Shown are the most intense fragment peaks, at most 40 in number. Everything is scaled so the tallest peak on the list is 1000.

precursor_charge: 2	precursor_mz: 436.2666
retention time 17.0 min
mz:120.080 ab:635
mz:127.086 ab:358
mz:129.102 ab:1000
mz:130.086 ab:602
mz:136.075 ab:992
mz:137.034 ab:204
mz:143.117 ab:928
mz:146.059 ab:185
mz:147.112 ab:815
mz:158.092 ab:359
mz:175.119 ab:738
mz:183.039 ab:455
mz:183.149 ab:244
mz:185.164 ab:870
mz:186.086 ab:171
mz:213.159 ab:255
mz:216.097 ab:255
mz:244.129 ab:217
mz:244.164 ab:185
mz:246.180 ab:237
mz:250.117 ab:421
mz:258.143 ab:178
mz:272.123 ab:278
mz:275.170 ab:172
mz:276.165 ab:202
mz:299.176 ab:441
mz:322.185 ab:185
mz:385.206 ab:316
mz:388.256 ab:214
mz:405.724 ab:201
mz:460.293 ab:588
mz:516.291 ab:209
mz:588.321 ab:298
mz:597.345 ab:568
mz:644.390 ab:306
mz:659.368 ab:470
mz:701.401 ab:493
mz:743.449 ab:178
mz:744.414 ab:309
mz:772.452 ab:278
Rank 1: VLD(cam)VLQK (0.90)
Elemental formula: C39H70N10O12; Calculated monoisotopic mass: 870.5175 Da; Mass error: +1.4 ppm; Cleavages seen: 6 of 6
Assigned peaks: 147.11 y1, 275.17 y2, 388.26 y3, 244.16 y4++, 659.37 y5, 772.45 y6, 213.16 b2, 385.21 b3, 129.10 y1-H2O, 130.09 y1-NH3, 258.14 y2-NH3, 185.16 a2

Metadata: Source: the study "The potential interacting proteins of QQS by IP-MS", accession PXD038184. Organism of origin: Arabidopsis thaliana. Sample details: material: anthers; time: flower stage 12-15; extract: immunoprecipitate. Enzymatic digestion was performed using trypsin. Recorded with HCD fragmentation (instrument: LTQ).